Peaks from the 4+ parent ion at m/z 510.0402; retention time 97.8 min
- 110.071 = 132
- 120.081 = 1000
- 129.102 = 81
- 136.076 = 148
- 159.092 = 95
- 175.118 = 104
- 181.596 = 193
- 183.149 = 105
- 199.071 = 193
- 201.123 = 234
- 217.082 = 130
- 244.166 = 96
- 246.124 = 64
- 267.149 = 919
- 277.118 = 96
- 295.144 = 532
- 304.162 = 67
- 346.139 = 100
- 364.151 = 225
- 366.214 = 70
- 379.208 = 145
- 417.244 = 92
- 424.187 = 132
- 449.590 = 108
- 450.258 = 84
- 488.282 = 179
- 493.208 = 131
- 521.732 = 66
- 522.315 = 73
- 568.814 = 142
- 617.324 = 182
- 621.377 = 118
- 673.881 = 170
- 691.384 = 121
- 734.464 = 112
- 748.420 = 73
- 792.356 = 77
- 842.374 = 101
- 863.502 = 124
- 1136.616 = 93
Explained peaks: 366.214 (y3), 522.315 (y4), 621.377 (y5), 734.464 (y6), 863.502 (y7), 1136.616 (y9), 568.814 (y9 2+), 417.244 (y10 3+), 673.881 (y11 2+), 449.590 (y11 3+), 379.208 (b3), 691.384 (b6), 181.596 (b3-NH3 2+), 110.071 (imm H), 159.092 (imm W)
Plausible peptides:
  LQHIQAPLSWELVRPHI	near certain, 99%
Monoisotopic mass: 2036.1320 Da; Precursor mass error: -0.1 ppm; Intensity explained: 26%; Bond coverage: 9 of 16; Source protein: Thiol S-methyltransferase TMT1A (TMT1A, Q9H8H3); Position in protein: 222-238; Stretches of unproven order: L1-H3, I4-A6, S9-W10, P15-I17

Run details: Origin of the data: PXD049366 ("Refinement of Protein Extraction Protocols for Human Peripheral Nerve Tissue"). Source species: Homo sapiens. Experimental condition: material: sural nerve tissue, fresh frozen; extract: RIPA buffer then 8 M urea, Bullet Blender; dose: 10000 µg tissue. Digestion was done with trypsin. These are HCD spectra acquired on Orbitrap Eclipse.